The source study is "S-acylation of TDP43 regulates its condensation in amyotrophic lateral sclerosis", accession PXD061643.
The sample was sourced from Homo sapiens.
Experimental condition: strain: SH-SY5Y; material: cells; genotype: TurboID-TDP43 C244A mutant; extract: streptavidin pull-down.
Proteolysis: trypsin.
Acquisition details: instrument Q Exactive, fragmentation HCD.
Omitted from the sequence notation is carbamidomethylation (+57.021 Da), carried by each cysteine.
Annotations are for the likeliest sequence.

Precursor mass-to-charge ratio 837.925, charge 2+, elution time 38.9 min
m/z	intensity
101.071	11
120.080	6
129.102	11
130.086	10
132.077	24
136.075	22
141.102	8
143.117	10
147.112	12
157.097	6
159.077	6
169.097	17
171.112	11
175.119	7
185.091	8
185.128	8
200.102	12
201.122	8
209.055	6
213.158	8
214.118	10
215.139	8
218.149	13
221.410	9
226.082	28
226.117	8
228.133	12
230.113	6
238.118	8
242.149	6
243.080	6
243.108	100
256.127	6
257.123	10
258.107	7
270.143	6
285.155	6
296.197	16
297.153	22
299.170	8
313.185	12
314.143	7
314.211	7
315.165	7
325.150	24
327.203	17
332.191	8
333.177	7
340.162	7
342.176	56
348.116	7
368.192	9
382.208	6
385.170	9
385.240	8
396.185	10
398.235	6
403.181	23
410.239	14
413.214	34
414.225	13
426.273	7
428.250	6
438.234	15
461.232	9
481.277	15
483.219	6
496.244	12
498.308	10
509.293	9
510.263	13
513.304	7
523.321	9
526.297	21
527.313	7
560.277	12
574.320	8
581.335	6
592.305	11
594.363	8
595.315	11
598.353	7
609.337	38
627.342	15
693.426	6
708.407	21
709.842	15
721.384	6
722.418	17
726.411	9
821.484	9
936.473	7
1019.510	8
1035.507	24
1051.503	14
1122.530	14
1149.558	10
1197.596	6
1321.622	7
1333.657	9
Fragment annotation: no ion series assigned
Possible identities: no peptide assigned
Precursor neutral mass: 1673.835 Da